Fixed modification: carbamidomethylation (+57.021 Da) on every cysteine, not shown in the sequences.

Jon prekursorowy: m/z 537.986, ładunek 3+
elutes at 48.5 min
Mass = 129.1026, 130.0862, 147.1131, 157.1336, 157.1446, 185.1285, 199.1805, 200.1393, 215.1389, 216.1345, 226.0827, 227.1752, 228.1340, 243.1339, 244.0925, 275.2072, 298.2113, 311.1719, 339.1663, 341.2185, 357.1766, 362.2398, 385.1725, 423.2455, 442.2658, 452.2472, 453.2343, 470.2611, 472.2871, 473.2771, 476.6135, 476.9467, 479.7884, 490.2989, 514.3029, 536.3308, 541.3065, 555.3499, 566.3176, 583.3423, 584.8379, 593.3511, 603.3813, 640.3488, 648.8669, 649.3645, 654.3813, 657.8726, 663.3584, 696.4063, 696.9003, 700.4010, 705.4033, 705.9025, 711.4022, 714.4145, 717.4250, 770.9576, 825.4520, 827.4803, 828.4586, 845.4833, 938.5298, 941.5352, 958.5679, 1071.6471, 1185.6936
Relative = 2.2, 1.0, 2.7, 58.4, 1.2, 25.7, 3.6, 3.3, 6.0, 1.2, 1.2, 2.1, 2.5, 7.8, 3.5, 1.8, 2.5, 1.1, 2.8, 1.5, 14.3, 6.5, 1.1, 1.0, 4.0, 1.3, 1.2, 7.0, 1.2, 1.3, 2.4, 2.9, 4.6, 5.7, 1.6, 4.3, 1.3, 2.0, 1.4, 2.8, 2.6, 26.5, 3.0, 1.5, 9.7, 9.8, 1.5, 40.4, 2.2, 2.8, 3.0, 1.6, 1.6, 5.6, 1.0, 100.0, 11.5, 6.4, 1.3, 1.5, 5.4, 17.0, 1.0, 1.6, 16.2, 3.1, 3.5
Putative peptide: ALLENLLQNIQSKK, probability 0.99
Elemental formula: C71H126N20O22
Calculated monoisotopic mass: 1610.9356 Da
Explained intensity: 93%
Bonds covered: 13 of 13
Precursor neutral mass: 1610.936 Da
Peak labels:
714.4145 → y12++
157.1336 → a2
657.8726 → y11++
593.3511 → y10++
185.1285 → b2
845.4833 → y7
958.5679 → y8
357.1766 → LEN internal
717.4250 → y6
649.3645 → y11-NH3++
648.8669 → y11-H2O++
243.1339 → LE internal
470.2611 → LLEN internal
362.2398 → y3
770.9576 → y13++
215.1389 → LE-CO internal
490.2989 → y4
705.9025 → y12-NH3++
828.4586 → y7-NH3
479.7884 → y8++
536.3308 → y9++
199.1805 → LL-CO internal
244.0925 → EN internal
1185.6936 → y10
200.1393 → NL-CO internal
1071.6471 → y9
603.3813 → y5
476.9467 → y12+++ 13C
339.1663 → LEN-H2O internal
147.1131 → y1
584.8379 → y10-NH3++
298.2113 → b3
228.1340 → NL internal
476.6135 → y12+++
129.1026 → y1-H2O
227.1752 → LL internal
275.2072 → y2
705.4033 → y12-H2O++
941.5352 → y8-NH3
700.4010 → y6-NH3
514.3029 → y13+++
654.3813 → b6
827.4803 → y7-H2O
341.2185 → NLL internal
216.1345 → SK internal
226.0827 → EN-H2O internal
472.2871 → y4-H2O
423.2455 → y7++
130.0862 → y1-NH3

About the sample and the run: Experimental condition: run type: standard; material: synthetic tryptic peptide pool. The instrument was Orbitrap Fusion ETD, and the fragmentation method was HCD. Material: synthetic peptides.